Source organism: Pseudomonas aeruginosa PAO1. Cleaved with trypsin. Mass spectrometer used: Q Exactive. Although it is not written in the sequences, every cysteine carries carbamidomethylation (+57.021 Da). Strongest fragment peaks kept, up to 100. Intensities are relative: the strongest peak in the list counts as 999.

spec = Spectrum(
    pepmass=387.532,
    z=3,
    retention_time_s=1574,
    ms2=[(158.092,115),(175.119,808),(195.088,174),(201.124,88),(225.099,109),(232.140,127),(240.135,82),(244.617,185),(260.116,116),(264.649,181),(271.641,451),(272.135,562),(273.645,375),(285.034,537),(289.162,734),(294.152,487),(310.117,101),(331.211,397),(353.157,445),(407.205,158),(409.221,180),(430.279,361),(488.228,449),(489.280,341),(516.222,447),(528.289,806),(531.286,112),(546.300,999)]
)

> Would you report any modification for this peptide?
No, there is none to report.

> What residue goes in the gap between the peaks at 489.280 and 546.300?
The difference is 57.020, which corresponds to glycine (G), residue mass 57.021.

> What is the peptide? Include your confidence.
#1 ASHGYVGTVNR | 0.99

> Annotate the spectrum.
y5 546.300, y1 175.119, y5-H2O 528.289, y2 289.162, y2-NH3 272.135, a5 488.228, b5 516.222, b4 353.157, y4 489.280, y5-H2O²⁺ 264.649, internal-HG 195.088, y1-NH3 158.092, internal-SH 225.099, internal-TV 201.124